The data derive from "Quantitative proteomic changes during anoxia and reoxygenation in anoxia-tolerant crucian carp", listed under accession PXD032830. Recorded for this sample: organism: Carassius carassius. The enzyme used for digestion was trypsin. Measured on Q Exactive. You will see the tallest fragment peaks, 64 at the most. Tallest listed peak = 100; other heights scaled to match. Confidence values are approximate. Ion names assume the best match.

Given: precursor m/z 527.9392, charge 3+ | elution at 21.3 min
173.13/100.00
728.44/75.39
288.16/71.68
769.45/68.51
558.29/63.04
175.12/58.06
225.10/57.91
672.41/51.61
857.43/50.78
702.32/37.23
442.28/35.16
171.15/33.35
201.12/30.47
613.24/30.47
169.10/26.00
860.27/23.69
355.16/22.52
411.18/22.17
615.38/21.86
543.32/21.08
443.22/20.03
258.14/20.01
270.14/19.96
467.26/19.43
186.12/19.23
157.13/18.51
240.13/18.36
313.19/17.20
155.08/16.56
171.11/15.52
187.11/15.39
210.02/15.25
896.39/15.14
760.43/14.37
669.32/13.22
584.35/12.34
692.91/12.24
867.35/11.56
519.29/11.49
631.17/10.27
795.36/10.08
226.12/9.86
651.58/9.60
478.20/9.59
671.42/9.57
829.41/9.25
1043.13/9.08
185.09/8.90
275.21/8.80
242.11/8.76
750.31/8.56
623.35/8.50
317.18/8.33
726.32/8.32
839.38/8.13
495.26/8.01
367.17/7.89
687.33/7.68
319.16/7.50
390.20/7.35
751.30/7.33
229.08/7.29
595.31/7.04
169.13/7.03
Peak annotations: 225.10 b2, 275.21 y2, 411.18 b3, 613.24 b5, 615.38 y6, 672.41 y7, 726.32 b6, 769.45 y8
Sequence: SHWSDLSPGSGPVKK
Certainty: near certain, 99%
Precursor error: +0.7 ppm
Matched intensity: 19%
Cleavages seen: 8 of 14
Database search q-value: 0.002
Precursor neutral mass: 1580.796 Da
Specificity: one end was not made by the enzyme
Residues the ladder does not order: S1-H2, S4-D5, S10-V13